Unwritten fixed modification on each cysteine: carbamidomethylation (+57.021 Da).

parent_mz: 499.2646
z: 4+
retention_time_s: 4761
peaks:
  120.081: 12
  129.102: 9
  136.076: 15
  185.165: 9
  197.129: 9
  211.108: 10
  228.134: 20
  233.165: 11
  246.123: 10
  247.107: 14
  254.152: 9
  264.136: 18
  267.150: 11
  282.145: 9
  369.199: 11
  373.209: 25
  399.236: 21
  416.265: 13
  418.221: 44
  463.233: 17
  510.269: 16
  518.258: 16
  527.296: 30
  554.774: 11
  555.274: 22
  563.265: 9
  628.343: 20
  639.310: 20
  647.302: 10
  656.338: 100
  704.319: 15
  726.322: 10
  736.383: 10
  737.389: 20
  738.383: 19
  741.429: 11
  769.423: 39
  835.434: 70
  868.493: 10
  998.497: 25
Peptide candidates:
- RELQELVQYPVEHPEK, 99%
Chemical formula: C89H140N24O28
Calculated mass: 1993.0269 Da
What each peak is:
ion	m/z
y_1-H2O	129.102
Imm-Y	136.076
internal PV	197.129
internal VQ	228.134
y_3	373.209
b_3	399.236
y_7 2+	418.221
internal PVEH	463.233
y_4	510.269
b_4	527.296
y_9-H2O 2+	554.774
y_9-NH3 2+	555.274
a_5	628.343
y_5	639.310
b_5	656.338
y_6	738.383
a_6	741.429
b_6	769.423
y_7	835.434
b_7	868.493
y_8	998.497

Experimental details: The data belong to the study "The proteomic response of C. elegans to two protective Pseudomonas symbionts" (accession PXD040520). The sample material stems from Caenorhabditis elegans. Sample details: material: whole body; genotype: wild type; treatment: Escherichia coli OP50 (control); time: 12 h post L4 (young adult); medium: peptone-free medium plates. The digestion used trypsin. Note that the data were acquired on Orbitrap Fusion Lumos with HCD fragmentation.